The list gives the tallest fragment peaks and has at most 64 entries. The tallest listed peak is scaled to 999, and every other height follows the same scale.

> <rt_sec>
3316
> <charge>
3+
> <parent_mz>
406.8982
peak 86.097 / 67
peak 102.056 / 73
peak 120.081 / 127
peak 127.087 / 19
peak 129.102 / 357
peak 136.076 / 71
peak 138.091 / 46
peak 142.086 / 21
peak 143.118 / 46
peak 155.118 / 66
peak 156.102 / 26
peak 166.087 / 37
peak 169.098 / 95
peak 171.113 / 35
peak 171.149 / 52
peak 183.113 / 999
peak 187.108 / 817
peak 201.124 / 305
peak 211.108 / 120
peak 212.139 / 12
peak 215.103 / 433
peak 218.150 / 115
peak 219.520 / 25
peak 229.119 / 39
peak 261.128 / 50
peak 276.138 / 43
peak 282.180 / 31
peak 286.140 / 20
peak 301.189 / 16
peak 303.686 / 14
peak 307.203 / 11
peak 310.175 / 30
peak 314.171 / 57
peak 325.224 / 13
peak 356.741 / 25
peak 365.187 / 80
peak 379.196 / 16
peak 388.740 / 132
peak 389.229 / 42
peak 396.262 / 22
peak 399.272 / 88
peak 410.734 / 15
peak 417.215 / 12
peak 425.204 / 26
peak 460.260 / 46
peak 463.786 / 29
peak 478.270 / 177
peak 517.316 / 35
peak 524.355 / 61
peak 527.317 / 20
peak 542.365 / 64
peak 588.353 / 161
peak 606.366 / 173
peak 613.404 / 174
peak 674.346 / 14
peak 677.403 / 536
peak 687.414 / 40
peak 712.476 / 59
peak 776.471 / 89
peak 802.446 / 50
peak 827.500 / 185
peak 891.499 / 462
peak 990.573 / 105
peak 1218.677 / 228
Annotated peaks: 218.150 y2 +KA, 365.187 y3 +M(+15.99), 478.270 y4 +L, 606.366 y5 +K, 303.686 y5^2, 677.403 y6 +A, 776.471 y7 +V, 388.740 y7^2, 891.499 y8 +D, 990.573 y9 +V, 229.119 b2 +EV, 301.189 y3-64, 460.260 y4-18, 542.365 y5-64, 613.404 y6-64, 712.476 y7-64, 356.741 y7-64^2, 827.500 y8-64, 211.108 b2-18, 310.175 b3-18, 425.204 b4-18, 102.056 a1, 201.124 a2, 1218.677 precursor, 286.140 DVA internal, 314.171 VVD internal, 517.316 KLM(+15.99)K internal, 86.097 imm(L/I)
Matches: {"EVVDVAKLM(+15.99)KA": "secure, 99%"}
Mods: oxidation on M9
Matched intensity: 46%
Bond coverage: 8 of 10
Protein: Unconventional myosin-X (MYO10, Q9HD67)
Residues: 2025-2035
Taxon: Homo sapiens
Precursor neutral mass: 1217.673 Da

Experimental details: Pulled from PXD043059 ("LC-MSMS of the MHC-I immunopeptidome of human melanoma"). The sample was taken from Homo sapiens. The sample: extract: MHC class I immunoprecipitated peptides. The peptides went into the measurement without being digested by a protease. These spectra were measured on orbitrap.